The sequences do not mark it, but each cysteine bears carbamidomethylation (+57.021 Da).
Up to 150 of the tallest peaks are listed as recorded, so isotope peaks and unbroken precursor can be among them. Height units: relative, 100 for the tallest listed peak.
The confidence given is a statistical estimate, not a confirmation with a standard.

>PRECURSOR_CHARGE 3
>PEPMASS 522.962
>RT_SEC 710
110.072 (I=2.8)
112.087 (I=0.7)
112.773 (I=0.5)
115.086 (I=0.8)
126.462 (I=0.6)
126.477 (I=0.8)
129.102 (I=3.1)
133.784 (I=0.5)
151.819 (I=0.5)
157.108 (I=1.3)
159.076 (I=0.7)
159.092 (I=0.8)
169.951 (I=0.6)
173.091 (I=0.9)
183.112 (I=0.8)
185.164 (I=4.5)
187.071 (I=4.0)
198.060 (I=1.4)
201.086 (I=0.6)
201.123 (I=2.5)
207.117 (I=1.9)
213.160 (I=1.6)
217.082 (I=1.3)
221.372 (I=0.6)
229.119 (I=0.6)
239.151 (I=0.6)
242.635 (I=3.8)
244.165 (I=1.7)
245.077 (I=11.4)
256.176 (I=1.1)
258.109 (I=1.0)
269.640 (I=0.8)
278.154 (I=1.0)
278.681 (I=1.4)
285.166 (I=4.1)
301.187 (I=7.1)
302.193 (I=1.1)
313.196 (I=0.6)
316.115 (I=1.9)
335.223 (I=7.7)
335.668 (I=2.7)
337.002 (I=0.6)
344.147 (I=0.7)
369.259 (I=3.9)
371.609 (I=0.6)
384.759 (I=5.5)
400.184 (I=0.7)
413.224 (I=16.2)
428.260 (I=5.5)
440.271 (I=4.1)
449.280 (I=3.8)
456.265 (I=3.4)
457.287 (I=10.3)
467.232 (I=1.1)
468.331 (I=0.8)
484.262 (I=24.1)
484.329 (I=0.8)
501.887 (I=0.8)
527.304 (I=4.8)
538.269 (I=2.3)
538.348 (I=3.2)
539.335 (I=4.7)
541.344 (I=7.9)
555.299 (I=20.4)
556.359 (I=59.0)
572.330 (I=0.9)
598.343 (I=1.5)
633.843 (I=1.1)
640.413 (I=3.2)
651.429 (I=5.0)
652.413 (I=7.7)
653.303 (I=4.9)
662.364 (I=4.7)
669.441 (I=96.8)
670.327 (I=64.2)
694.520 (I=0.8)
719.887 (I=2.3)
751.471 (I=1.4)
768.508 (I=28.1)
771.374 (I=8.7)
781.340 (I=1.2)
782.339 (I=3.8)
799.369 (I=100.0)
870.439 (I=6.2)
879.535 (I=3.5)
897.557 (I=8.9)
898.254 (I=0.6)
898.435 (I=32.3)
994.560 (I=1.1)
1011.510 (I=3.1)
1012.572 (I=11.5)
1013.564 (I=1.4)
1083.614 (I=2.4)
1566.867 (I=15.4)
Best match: RQQAADEVIVRGPK (99%)
Modifications: none
Chemical formula: C66H115N23O21
Monoisotopic mass: 1565.8638 Da
Explained intensity: 93%
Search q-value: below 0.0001
Protein: K Homology domain-containing protein (SMACR_06322, A0A8S9A2Y0)
Residues: 832-845
Species: Sordaria macrospora
Residues the ladder does not order: R1-Q2, P13-K14
Assigned peaks:
y2	244.165
y3	301.187
y4	457.287
y5	556.359
y5++	278.681
y6	669.441
y6++	335.223
y7	768.508
y7++	384.759
y8	897.557
y8++	449.280
y9	1012.572
y10	1083.614
b2	285.166
b3	413.224
b3++	207.117
b4	484.262
b4++	242.635
b5	555.299
b5++	278.154
b6	670.327
b6++	335.668
b7	799.369
b7++	400.184
b8	898.435
b9	1011.510
b11++	633.843
b12++	662.364
y1-H2O	129.102
y5-NH3	539.335
y6-NH3	652.413
y7-NH3	751.471
y8-H2O	879.535
y8-H2O++	440.271
y9-H2O	994.560
b4-NH3	467.232
b5-NH3	538.269
b5-NH3++	269.640
b6-NH3	653.303
b7-NH3	782.339
a4	456.265
a5	527.304
a7	771.374
a8	870.439
precursor	1566.867
AD-CO internal	159.076
VI-CO internal	185.164
AD internal	187.071
EV-CO internal	201.123
VI internal	213.160
DE-CO internal	217.082
EV internal	229.119
DE internal	245.077
VR internal	256.176
AAD internal	258.109
VRG internal	313.196
ADE internal	316.115
DEV internal	344.147
IVR internal	369.259
VIVR internal	468.331
R-NH3 immonium	112.087
y3 M+1	302.193

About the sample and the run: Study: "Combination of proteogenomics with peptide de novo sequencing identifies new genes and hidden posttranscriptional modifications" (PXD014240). The biological material was derived from Sordaria macrospora. Sample conditions: strain: R19027 (wild type); genotype: wild type; genome: PRJNA391581; material: mycelium; time: 7 days; medium: BMM liquid medium; method: trypsin digestion, pH 8. The digestion used trypsin.